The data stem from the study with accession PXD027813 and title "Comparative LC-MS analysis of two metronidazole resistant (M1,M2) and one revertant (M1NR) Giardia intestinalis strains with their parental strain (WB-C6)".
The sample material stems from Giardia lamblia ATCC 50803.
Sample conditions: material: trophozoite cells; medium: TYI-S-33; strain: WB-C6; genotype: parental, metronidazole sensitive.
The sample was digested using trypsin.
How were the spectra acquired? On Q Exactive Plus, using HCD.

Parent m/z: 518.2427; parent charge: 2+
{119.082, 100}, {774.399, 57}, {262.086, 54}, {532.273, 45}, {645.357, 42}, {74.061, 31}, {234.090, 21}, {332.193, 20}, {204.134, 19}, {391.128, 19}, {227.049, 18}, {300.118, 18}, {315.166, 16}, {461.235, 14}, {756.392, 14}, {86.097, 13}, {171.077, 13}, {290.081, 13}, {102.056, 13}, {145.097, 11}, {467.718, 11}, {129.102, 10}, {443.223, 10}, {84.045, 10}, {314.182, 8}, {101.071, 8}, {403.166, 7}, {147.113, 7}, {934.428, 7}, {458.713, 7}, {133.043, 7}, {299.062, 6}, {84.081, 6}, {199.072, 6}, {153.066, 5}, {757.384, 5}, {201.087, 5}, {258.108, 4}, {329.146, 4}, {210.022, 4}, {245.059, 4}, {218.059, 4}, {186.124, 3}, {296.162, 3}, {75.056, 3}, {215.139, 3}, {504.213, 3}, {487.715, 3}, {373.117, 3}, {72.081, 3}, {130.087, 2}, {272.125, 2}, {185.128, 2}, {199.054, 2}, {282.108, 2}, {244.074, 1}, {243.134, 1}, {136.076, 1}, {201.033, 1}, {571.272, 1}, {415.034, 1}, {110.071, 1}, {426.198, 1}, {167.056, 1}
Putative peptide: TC[Carbamidomethyl]ELAEQGK
Match confidence: 99%
Elemental formula: C41H70N12O17S
Calculated mass: 1034.4703 Da
Intensity explained: 70%
Bond coverage: 8 of 8
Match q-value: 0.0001
Measured neutral mass: 1034.471 Da
Residues whose order the peaks leave open: none
Annotation:
{119.082, 100} <unknown>, {774.399, 57} <y7>, {262.086, 54} <b2>, {532.273, 45} <y5>, {645.357, 42} <y6>, {74.061, 31} <a1>, {234.090, 21} <a2>, {332.193, 20} <y3>, {204.134, 19} <y2>, {391.128, 19} <b3>, {227.049, 18} <unknown>, {300.118, 18} <unknown>, {315.166, 16} <y3-NH3>, {461.235, 14} <y4>, {756.392, 14} <y7-H2O>, {86.097, 13} <immonium L/I>, {171.077, 13} <unknown>, {290.081, 13} <internal C[Carbamidomethyl]E>, {102.056, 13} <immonium E>, {145.097, 11} <unknown>, {467.718, 11} <y8++>, {129.102, 10} <y1-H2O>, {443.223, 10} <y4-H2O>, {84.045, 10} <immonium E-H2O>, {314.182, 8} <y3-H2O>, {101.071, 8} <immonium Q>, {403.166, 7} <internal C[Carbamidomethyl]EL>, {147.113, 7} <y1>, {934.428, 7} <y8>, {458.713, 7} <y8-H2O++>, {133.043, 7} <immonium C(cam)>, {299.062, 6} <unknown>, {84.081, 6} <immonium K-NH3>, {199.072, 6} <unknown>, {153.066, 5} <unknown>, {757.384, 5} <unknown>, {201.087, 5} <internal AE>, {258.108, 4} <internal EQ>, {329.146, 4} <internal AEQ>, {210.022, 4} <unknown>, {245.059, 4} <unknown>, {218.059, 4} <unknown>, {186.124, 3} <y2-H2O>, {296.162, 3} <unknown>, {75.056, 3} <unknown>, {215.139, 3} <internal EL-CO>, {504.213, 3} <b4>, {487.715, 3} <unknown>, {373.117, 3} <b3-H2O>, {72.081, 3} <unknown>, {130.087, 2} <y1-NH3>, {272.125, 2} <unknown>, {185.128, 2} <internal LA>, {199.054, 2} <unknown>, {282.108, 2} <unknown>, {244.074, 1} <b2-H2O>, {243.134, 1} <internal EL>, {136.076, 1} <unknown>, {201.033, 1} <unknown>, {571.272, 1} <unknown>, {415.034, 1} <unknown>, {110.071, 1} <unknown>, {426.198, 1} <unknown>, {167.056, 1} <unknown>